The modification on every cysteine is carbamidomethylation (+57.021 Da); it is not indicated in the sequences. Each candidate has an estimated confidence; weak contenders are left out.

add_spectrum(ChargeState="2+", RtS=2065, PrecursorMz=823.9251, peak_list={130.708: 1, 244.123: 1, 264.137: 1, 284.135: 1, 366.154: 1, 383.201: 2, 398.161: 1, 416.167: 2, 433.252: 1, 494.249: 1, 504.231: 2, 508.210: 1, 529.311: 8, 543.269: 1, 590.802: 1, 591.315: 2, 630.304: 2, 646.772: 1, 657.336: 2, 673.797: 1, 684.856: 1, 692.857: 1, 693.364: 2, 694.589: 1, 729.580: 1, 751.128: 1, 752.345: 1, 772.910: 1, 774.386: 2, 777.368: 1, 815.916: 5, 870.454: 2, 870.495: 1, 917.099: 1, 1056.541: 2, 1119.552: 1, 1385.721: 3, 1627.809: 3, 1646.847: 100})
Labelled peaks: 529.311: y4, 870.495: y7, 1056.541: y9, 657.336: y11++, 692.857: y12++, 774.386: y13++, 591.315: b5, 777.368: b7, 1646.847: parent
Likeliest peptide: VYAEKDANNIPWVK 90%
Elemental formula: C76H115N19O22 | Precursor error: -6.5 ppm | Explained intensity: 71% | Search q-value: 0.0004 | Observed mass: 1645.836 Da

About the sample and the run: Digestion: trypsin.